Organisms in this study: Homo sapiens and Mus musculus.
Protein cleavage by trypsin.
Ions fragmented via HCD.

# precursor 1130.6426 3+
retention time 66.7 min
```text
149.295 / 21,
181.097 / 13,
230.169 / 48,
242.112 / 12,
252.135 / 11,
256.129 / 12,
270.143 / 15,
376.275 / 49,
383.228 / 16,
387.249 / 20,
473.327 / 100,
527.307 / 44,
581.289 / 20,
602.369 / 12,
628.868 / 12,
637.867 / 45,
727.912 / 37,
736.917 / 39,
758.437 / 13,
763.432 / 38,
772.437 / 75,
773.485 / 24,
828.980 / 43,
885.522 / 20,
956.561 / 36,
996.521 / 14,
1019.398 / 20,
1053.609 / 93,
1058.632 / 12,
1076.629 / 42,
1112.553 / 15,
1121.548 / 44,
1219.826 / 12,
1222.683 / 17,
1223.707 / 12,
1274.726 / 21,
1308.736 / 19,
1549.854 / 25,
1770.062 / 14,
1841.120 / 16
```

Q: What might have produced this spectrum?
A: (tmt)-K(tmt)ADTTTPTPTAILAPGSPASPPGSLEPK(tmt), probability 0.99

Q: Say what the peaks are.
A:
230.169 cleaved tag
242.112 int. PGS
252.135 int. PPG
256.129 int. SPA
270.143 int. PTA
376.275 y1
383.228 int. PTAI
387.249 b3(2+)
473.327 y2
527.307 y8(2+)
581.289 int. PPGSLE
602.369 y3
628.868 b8-18(2+)
637.867 b8(2+)
727.912 b10-18(2+)
736.917 b10(2+)
763.432 b11-18(2+)
772.437 b11(2+)
773.485 b3
828.980 b12(2+)
885.522 b13(2+)
956.561 y7
1053.609 y8
1058.632 b6-18
1076.629 b6
1274.726 b8
1308.736 y11
1549.854 y14
1770.062 b13